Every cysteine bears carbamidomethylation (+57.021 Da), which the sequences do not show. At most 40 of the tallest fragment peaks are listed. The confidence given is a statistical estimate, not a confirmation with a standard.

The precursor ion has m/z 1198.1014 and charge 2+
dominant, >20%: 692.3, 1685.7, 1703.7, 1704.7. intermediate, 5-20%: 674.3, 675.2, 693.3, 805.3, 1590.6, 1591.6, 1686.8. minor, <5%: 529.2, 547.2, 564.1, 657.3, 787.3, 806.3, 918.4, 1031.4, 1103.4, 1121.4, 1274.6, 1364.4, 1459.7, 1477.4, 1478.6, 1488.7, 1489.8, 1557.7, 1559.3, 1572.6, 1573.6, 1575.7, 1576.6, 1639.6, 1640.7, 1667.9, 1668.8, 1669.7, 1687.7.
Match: VGM(ox)QFEQATLQDLLIPGYNNK
ID confidence: probable, 90%
Modifications: oxidation on M3; Chemical formula: C106H167N27O34S; Measured neutral mass: 2394.188 Da; Order not fixed by the main ion series: V1-A8, T9-L10, Q11-D12, P16-K21
Fragment ions: y6+ = 692.3, y7+ = 805.3, y8+ = 918.4, y9+ = 1031.4, y11+ = 1274.6, y13+ = 1488.7, b10+ = 1121.4, b12+ = 1364.4, b13+ = 1477.4, b14+ = 1590.6, b15+ = 1703.7, y6-H2O+ = 674.3, y6-NH3+ = 675.2, y7-H2O+ = 787.3, b10-H2O+ = 1103.4, b14-H2O+ = 1572.6, b15-H2O+ = 1685.7, y6+ iso1 = 693.3, y7+ iso1 = 806.3, y13+ iso1 = 1489.8, b14+ iso1 = 1591.6, b15+ iso1 = 1704.7

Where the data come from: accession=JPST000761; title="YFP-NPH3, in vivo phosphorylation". The material is from Arabidopsis thaliana. Sample details: genotype: transgenic YFP-NPH3; extract: GFP-Trap immunoprecipitate. Digestion: trypsin. The mass spectrometer was LTQ Orbitrap. MS2 resolution: low (0.5 m/z tolerance).